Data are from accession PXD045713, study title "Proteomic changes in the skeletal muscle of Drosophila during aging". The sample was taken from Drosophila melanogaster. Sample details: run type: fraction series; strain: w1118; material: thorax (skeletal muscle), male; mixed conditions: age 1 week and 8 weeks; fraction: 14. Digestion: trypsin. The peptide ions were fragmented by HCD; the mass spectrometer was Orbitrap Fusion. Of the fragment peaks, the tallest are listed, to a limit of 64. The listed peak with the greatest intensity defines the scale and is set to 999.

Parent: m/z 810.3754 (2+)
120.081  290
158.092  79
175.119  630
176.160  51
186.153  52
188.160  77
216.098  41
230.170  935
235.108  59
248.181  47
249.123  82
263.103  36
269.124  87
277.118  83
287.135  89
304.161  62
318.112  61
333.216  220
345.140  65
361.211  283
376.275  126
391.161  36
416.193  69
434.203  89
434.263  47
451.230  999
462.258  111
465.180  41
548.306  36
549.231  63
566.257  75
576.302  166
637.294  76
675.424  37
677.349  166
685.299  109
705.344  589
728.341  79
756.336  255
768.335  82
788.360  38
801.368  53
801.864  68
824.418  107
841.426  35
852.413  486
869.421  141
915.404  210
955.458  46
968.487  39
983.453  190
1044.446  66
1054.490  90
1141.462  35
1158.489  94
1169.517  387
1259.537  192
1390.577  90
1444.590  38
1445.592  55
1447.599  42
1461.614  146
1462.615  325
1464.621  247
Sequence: [+229.1629]-MTNEFMADFER [0.99]
Formula: C67[13C]4H107N16[15N]O22S2
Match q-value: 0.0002
Source protein: RE23139p1 (CG32920, Q9VEC8)
Species: Drosophila melanogaster
Peak identities:
120.081  290 F immonium
158.092  79 y1-NH3
175.119  630 y1
176.160  51 unknown
186.153  52 unknown
188.160  77 unknown
216.098  41 internal-TN
230.170  935 cleaved tag
235.108  59 internal-DF-CO
248.181  47 unknown
249.123  82 internal-EF-CO
263.103  36 internal-DF
269.124  87 unknown
277.118  83 internal-EF
287.135  89 y2-NH3
304.161  62 y2
318.112  61 internal-MAD
333.216  220 a1
345.140  65 internal-TNE
361.211  283 b1
376.275  126 unknown
391.161  36 internal-NEF
416.193  69 unknown
434.203  89 y3-NH3
434.263  47 a2
451.230  999 y3
462.258  111 b2
465.180  41 internal-FMAD
548.306  36 a3
549.231  63 y4-NH3
566.257  75 y4
576.302  166 b3
637.294  76 y5
675.424  37 unknown
677.349  166 a4
685.299  109 unknown
705.344  589 b4
728.341  79 unknown
756.336  255 unknown
768.335  82 y6
788.360  38 unknown
801.368  53 precursor-H2O^2+
801.864  68 precursor-NH3^2+
824.418  107 a5
841.426  35 unknown
852.413  486 b5
869.421  141 unknown
915.404  210 y7
955.458  46 a6
968.487  39 unknown
983.453  190 b6
1044.446  66 y8
1054.490  90 b7
1141.462  35 y9-NH3
1158.489  94 y9
1169.517  387 b8
1259.537  192 y10
1390.577  90 unknown
1444.590  38 unknown
1445.592  55 unknown
1447.599  42 unknown
1461.614  146 unknown
1462.615  325 unknown
1464.621  247 unknown